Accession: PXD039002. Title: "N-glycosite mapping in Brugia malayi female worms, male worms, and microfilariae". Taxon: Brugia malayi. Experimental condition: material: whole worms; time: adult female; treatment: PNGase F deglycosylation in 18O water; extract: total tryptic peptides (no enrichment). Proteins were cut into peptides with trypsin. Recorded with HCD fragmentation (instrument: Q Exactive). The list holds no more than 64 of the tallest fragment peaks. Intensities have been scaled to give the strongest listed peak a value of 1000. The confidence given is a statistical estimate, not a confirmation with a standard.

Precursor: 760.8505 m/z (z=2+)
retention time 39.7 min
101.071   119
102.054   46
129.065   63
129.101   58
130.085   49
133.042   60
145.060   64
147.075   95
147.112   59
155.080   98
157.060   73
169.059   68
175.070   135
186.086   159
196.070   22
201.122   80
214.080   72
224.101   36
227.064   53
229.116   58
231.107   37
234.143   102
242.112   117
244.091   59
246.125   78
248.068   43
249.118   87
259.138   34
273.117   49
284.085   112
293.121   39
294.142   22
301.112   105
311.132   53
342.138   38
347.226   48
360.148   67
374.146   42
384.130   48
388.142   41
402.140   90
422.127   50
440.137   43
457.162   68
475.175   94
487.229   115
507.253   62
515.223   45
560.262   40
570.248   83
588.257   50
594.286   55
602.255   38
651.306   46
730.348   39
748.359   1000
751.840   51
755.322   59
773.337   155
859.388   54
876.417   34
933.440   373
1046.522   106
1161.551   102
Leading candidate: SSGQDLGQPGSC(cam)LSK
Confidence in the match: secure, 99%
Calculated mass: 1519.6937 Da; Precursor error: -4.7 ppm; Explained intensity: 82%; Backbone bonds with an ion: 12 of 14; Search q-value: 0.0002; Protein's organism: Brugia malayi
What each peak is:
y(7) 748.36
y(9) 933.44
int. GQ 186.09
b(8) 773.34
b(2) 175.07
Imm-Q 101.07
int. PGS 242.11
y(10) 1046.52
int. GQD 301.11
y(2) 234.14
y(11) 1161.55
int. PG 155.08
a(2) 147.08
b(5) 475.18
int. PGSC(cam) 402.14
b(6)-H2O 570.25
int. LS 201.12
b(2)-H2O 157.06
b(3)-H2O 214.08
b(5)-H2O 457.16
b(4) 360.15
int. SG 145.06
y(4) 507.25
Imm-C(cam) 133.04
int. QD 244.09
b(8)-H2O 755.32
y(1) 147.11
y(1)-H2O 129.10
int. DL 229.12
y(5) 594.29
y(8)-NH3 859.39
precursor-H2O 2+ 751.84
b(6) 588.26
int. SGQ 273.12
y(1)-NH3 130.09
y(3) 347.23
y(6) 651.31
int. PGSC(cam)L 515.22
int. SC(cam) 248.07
int. SGQD 388.14
a(6) 560.26
y(7)-H2O 730.35
int. PGSC(cam)LS 602.26
b(4)-H2O 342.14
int. PGS-H2O 224.10
y(8) 876.42